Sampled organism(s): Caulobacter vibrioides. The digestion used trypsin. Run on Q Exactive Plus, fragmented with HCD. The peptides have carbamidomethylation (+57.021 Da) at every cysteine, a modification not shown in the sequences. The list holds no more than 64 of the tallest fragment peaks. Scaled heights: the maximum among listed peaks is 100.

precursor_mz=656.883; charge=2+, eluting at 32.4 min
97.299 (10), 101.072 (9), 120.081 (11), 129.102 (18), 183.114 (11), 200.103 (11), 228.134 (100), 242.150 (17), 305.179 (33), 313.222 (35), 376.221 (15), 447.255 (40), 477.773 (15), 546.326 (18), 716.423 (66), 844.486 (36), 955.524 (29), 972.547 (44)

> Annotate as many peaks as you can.
101.07 a2
129.10 y1-H2O
228.13 b3
242.15 int IQ
305.18 y3
376.22 y4
447.26 y5
477.77 y10-H2O(2+)
546.33 y6
716.42 y8
844.49 y9
955.52 y10-NH3
972.55 y10

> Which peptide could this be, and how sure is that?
{"AGVIQQGLVAASAK": "99%"}

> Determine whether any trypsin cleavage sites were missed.
Missed cleavages: none.

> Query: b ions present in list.
b3.